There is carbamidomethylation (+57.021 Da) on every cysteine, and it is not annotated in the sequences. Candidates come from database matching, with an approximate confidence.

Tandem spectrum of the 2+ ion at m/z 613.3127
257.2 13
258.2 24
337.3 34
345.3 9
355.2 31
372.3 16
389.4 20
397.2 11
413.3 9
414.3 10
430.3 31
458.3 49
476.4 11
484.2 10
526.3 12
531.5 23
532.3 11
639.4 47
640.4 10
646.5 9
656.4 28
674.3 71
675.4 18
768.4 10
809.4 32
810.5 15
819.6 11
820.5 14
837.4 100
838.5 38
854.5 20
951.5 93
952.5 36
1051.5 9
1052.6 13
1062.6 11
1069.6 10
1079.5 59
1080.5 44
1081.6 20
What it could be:
- RSTIESYNQK (confidence 0.99)
Matched intensity: 72%
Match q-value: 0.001
Protein match: Ribonuclease Y 2 (rny2, Q6ML54)
Species: Bdellovibrio bacteriovorus
Measured neutral mass: 1224.611 Da
Interpreted peaks: y_2-H2O 257.2 | y_2-NH3 258.2 | b_3 345.3 | y_3-NH3 372.3 | a_4 430.3 | b_4 458.3 | b_8 2+ 476.4 | y_5 639.4 | y_5 isotope 640.4 | b_6-H2O 656.4 | b_6 674.3 | b_6 isotope 675.4 | y_6 768.4 | b_7 837.4 | b_7 isotope 838.5 | b_8 951.5 | b_8 isotope 952.5 | y_9-H2O or a_9 1051.5 | y_9-NH3 1052.6 | b_9-NH3 1062.6 | y_9 1069.6 | b_9 1079.5 | b_9 isotope 1080.5

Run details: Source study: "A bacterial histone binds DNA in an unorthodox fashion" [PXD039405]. Conditions of this sample: organism: Bdellovibrio bacteriovorus; material: cells; extract: sucrose gradient top fraction (soluble cytosolic proteins); method: LTQ Orbitrap Velos, CID, 120 min stepped gradient. Protease: trypsin. Fragmentation = CID. Fragment tolerance: 0.5 m/z.